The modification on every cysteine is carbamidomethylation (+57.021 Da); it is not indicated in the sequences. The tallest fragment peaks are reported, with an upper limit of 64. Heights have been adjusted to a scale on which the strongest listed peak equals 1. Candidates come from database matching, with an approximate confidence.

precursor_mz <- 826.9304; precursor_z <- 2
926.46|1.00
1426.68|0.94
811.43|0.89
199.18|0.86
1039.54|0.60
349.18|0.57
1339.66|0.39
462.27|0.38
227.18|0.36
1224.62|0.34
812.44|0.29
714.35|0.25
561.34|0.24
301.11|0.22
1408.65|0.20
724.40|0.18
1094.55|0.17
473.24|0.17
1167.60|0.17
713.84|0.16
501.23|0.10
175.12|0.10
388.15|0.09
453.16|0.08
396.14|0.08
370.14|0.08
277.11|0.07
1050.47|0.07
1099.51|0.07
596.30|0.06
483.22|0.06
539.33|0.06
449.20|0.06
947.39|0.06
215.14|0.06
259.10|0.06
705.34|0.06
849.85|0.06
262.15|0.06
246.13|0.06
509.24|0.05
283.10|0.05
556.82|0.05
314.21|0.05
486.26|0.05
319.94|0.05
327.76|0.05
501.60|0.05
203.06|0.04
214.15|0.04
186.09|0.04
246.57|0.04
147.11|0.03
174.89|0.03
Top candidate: LISN[+0.9840]GQLDSYVISSR (99%)
Precursor error: +2.7 ppm | Bonds covered: 13 of 14 | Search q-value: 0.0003 | From protein: Zn-dependent protease (B9G79_14955, A0A1Z3NDL9) | Species: Bdellovibrio bacteriovorus
Ions assigned: {"175.12": "y1", "262.15": "y2", "349.18": "y3", "462.27": "y4", "561.34": "y5", "724.40": "y6", "811.43": "y7", "926.46": "y8", "1039.54": "y9", "1167.60": "y10", "1224.62": "y11", "1339.66": "y12", "1426.68": "y13", "713.84": "y13^2", "227.18": "b2", "314.21": "b3", "486.26": "b5", "596.30": "b6-18", "199.18": "a2", "186.09": "int. GQ", "203.06": "int. SN[+0.9840]", "301.11": "int. N[+0.9840]GQ", "388.15": "int. SN[+0.9840]GQ", "714.35": "y13^2 isotope"}

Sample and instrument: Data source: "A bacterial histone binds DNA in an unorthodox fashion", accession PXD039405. Experimental condition: organism: Bdellovibrio bacteriovorus; material: cells; extract: whole cell extract; method: Q Exactive, HCD, 120 min gradient. For digestion, trypsin was used. Fragmentation method: HCD.